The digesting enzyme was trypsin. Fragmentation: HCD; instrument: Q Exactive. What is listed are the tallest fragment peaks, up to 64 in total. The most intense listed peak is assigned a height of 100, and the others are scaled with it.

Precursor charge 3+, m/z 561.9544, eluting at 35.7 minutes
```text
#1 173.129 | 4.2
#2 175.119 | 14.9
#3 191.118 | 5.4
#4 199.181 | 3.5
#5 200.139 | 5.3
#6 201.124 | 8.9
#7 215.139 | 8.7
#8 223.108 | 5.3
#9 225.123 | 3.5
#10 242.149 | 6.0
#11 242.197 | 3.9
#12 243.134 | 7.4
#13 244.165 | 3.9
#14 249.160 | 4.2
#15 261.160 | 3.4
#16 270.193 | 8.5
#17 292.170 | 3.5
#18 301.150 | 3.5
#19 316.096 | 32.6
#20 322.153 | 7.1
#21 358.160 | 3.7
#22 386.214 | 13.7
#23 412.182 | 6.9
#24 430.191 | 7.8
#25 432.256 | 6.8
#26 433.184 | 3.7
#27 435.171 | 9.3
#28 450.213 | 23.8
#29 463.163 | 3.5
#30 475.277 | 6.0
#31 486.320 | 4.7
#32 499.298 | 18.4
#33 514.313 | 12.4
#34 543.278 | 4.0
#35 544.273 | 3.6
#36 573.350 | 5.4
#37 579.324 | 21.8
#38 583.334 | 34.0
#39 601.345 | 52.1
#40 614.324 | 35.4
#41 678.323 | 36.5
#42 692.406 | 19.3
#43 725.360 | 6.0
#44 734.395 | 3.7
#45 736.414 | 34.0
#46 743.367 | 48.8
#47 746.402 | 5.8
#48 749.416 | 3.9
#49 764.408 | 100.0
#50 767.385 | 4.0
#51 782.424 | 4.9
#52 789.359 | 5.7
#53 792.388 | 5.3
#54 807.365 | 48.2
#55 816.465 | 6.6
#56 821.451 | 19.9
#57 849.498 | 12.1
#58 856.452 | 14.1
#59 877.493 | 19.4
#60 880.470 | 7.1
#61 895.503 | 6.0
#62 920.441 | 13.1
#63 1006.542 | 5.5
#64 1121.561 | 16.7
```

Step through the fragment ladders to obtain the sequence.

The 3+ precursor at m/z 561.9544 corresponds to a neutral mass of 1682.841 Da.

y ladder, starting at 19.018 for water plus a proton, read from the C-terminus:
y1 175.119: +156.101 = R
y2 322.153: +147.034 = M(+15.99)
y3 450.213: +128.060 = Q
y5 678.323: +228.110 = a gap (could be D + L/I, or E + V, or M + P, in either order)
y6 807.365: +129.042 = E
MH+ minus the last y ion: 876.48 = a gap, left open

For the b series, read from the N-terminus and start from a proton (1.007):
b2 270.193: +269.186 = a gap (could be L/I + R, in either order)
b4 514.313: +244.120 = a gap (could be F + P, or L/I + M, in either order)
b5 601.345: +87.032 = S
b6 764.408: +163.063 = Y
b7 877.493: +113.085 = L/I
b8 1006.542: +129.049 = E
b9 1121.561: +115.019 = D

Between the cleavages of b 1121.561 and y 450.213, by the precursor mass: 113.08 = L/I

From these steps alone: [269.186][244.120]SYLEDLQM[+15.9949]R. L is written for L/I.

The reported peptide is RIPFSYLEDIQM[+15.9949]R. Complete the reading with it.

269.186 = RI (calculated 269.185)
244.120 = PF (calculated 244.121)
Peptide mass: 1682.845 Da (calculated).

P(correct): 0.99
What each peak is:
- 175.119: y1
- 322.153: y2
- 450.213: y3
- 678.323: y5
- 807.365: y6
- 270.193: b2
- 514.313: b4
- 601.345: b5
- 764.408: b6
- 877.493: b7
- 1006.542: b8
- 1121.561: b9
- 386.214: y3-CH4SO
- 433.184: y3-NH3
- 499.298: y4-CH4SO
- 614.324: y5-CH4SO
- 743.367: y6-CH4SO
- 789.359: y6-H2O
- 856.452: y7-CH4SO
- 583.334: b5-H2O
- 292.170: b5-H2O^2
- 746.402: b6-H2O
- 242.197: a2
- 486.320: a4
- 573.350: a5
- 736.414: a6
- 849.498: a7
- 215.139: internal LE-CO
- 225.123: internal LE-H2O
- 242.149: internal IQ
- 243.134: internal LE
- 358.160: internal LED